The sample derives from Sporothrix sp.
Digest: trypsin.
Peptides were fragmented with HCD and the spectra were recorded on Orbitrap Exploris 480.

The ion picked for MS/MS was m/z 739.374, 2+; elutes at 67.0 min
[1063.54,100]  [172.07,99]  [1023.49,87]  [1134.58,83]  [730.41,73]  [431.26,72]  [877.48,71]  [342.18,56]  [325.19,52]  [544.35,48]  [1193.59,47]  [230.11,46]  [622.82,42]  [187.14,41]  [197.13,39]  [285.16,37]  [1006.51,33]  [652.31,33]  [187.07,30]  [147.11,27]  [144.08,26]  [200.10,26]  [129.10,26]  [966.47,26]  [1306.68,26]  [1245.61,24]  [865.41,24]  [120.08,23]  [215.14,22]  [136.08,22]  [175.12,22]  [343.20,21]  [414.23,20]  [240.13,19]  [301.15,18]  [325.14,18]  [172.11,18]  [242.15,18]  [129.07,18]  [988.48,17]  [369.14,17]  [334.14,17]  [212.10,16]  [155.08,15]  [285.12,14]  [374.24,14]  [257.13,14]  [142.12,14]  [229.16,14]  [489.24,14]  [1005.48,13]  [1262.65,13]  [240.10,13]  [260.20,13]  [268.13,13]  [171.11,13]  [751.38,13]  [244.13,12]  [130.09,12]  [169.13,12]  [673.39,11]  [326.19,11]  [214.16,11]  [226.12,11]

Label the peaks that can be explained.
Y immonium 136.08 | a1 144.08 | b1 172.07 | y1 175.12 | b2-NH3 268.13 | b2 285.16 | b3 342.18 | y4 489.24 | y5 652.31 | y6 751.38 | y7 865.41 | y8 966.47 | y9-H2O 1005.48 | y9 1023.49 | y11 1193.59 | y12 1306.68

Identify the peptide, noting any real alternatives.
(carb)-QLGLGTNVYNAER (highly likely)